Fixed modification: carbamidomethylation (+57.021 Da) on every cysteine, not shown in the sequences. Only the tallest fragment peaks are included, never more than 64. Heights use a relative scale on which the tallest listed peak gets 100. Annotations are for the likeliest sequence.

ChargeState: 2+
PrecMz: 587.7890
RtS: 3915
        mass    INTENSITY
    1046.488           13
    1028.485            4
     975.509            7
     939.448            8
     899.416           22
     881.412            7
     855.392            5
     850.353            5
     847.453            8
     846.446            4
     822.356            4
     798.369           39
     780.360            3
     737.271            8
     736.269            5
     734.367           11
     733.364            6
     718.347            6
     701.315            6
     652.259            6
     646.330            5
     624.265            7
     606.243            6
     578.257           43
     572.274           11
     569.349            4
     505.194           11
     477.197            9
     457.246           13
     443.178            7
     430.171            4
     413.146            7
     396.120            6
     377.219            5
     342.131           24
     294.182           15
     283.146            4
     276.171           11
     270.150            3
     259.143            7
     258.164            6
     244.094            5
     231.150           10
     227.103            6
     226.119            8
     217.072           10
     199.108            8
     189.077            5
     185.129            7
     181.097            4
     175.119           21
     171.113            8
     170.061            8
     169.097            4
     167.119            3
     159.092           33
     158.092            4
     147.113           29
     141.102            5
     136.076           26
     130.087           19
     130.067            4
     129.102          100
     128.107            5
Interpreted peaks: 129.102 y1-H2O, 130.087 y1-NH3, 136.076 Imm-Y, 147.113 y1, 258.164 b2-H2O, 259.143 b2-NH3, 276.171 b2, 294.182 y2, 342.131 int(PED), 377.219 b3, 443.178 int(TPED), 457.246 y3, 505.194 int(PEDY), 572.274 y4, 652.259 int(PEDYF), 701.315 y5, 718.347 b6, 780.360 y6-H2O, 798.369 y6, 881.412 b7, 899.416 y7, 1028.485 b8, 1046.488 y8
Interpretation: KFTPEDYFK - 90%
Modified residues: none
Molecular formula: C57H79N11O16
Calculated monoisotopic mass: 1173.5706 Da
Source protein: Luciferin 4-monooxygenase (101747041, A0A8R1WI92)
Position in protein: 289-297
Order not shown by the fragments: none

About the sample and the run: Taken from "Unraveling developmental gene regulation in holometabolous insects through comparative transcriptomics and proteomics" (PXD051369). The sample material stems from Bombyx mori. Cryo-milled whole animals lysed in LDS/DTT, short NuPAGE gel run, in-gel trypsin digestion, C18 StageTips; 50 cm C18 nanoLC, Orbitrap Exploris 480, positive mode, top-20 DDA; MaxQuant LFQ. Conditions of this sample: material: whole animal; time: pupa, day 3 post-pupation; stage: pupa. The protease here was trypsin. Tandem mass spectra were obtained on Orbitrap Exploris 480 by means of HCD fragmentation.